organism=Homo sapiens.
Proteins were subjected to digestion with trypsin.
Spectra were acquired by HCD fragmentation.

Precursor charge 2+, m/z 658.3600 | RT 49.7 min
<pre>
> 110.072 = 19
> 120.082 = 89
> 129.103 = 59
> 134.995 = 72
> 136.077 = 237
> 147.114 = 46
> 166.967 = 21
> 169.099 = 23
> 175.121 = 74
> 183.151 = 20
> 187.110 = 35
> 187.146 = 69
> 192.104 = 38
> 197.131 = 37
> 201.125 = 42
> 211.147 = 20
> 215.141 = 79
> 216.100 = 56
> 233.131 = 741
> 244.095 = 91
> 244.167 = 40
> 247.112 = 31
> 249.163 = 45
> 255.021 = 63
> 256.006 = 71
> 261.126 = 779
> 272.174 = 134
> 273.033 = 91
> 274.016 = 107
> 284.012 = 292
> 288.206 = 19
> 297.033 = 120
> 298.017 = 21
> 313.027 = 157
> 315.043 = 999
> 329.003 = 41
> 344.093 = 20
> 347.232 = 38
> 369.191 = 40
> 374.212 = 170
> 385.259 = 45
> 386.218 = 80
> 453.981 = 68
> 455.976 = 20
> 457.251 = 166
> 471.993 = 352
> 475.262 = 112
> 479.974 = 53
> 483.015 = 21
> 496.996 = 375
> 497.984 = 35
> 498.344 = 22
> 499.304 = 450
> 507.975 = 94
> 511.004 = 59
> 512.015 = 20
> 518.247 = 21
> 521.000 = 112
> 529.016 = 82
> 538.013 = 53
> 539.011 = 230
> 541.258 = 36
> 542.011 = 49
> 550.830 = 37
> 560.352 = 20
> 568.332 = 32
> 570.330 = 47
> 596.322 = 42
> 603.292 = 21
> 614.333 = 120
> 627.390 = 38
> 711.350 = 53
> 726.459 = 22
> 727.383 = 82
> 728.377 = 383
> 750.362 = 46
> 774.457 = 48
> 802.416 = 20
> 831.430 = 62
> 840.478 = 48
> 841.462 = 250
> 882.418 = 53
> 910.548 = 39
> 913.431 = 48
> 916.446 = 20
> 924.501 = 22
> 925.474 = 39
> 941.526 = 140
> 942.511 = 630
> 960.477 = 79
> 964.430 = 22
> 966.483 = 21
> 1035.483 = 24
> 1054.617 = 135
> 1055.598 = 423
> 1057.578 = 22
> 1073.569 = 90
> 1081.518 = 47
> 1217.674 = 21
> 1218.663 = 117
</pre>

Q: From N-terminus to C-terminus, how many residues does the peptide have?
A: The peptide has 11 residues.

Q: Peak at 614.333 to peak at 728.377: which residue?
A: The separation is 114.044, consistent with asparagine (N) at residue mass 114.043.

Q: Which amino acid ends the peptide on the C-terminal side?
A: R (arginine).

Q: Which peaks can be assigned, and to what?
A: imm(Y) 136.077, y1+ 175.121, int(IT-CO) 187.146, int(IT-H2O) 197.131, int(IT) 215.141, a2+ 233.131, b2+ 261.126, y2+ 272.174, y3-NH3+ 369.191, b3+ 374.212, y3+ 386.218, b4-H2O+ 457.251, b4+ 475.262, y4+ 499.304, b5-H2O+ 570.330, y5+ 614.333, y6-NH3+ 711.350, y6+ 728.377, y7+ 841.462, y8-H2O+ 924.501, y8+ 942.511, y9+ 1055.598, y10+ 1218.663

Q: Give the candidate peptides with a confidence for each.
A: PYITINN(deam)LNPR, probability 0.98